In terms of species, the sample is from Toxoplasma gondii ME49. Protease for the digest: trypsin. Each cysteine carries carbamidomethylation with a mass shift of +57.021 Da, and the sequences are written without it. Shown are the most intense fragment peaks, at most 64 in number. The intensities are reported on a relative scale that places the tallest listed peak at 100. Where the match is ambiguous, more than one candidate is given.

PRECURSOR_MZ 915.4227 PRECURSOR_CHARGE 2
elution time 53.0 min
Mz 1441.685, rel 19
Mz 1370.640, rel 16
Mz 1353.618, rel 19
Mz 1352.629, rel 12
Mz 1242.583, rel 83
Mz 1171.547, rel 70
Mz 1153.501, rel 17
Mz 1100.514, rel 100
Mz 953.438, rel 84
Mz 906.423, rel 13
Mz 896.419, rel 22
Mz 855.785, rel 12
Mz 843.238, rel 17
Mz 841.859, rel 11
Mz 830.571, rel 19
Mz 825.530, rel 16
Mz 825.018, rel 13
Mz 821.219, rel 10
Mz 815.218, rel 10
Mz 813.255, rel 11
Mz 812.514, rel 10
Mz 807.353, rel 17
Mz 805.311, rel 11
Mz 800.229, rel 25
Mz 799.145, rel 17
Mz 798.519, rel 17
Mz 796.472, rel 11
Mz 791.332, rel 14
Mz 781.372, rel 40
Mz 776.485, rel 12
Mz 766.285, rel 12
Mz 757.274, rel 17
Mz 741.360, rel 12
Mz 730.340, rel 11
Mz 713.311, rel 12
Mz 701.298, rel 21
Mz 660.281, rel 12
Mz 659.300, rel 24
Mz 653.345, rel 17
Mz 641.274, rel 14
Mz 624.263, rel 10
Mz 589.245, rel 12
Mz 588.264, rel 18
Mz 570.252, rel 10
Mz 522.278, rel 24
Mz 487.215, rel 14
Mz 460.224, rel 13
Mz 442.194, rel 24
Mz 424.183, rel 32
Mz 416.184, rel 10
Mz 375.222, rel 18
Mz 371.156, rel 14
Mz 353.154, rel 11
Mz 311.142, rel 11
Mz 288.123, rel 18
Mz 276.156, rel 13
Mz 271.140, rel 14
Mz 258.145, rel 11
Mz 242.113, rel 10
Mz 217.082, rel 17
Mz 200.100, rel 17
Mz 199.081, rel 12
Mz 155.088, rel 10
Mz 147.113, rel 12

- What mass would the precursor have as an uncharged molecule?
  The m/z less the proton mass (1.00728), all multiplied by 2, is 1828.831 Da.

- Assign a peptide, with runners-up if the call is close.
  1) ATSEAQAAFGN(deam)GAMFVEK	fairly confident

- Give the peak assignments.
  147.113 y1, 217.082 internal SE, 242.113 b3-H2O, 258.145 y2-H2O, 271.140 internal AQA, 276.156 y2, 371.156 b4-H2O, 375.222 y3, 442.194 b5-H2O, 570.252 b6-H2O, 588.264 b6, 659.300 b7, 713.311 b8-NH3, 730.340 b8, 896.419 y8, 906.423 parent-H2O²⁺, 953.438 y9, 1100.514 y10, 1171.547 y11, 1242.583 y12, 1352.629 y13-H2O, 1353.618 y13-NH3, 1370.640 y13, 1441.685 y14

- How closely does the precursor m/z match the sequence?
  Calculation gives m/z 915.4224, hence an error of +0.4 ppm.

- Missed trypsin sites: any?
  Missed cleavages: none.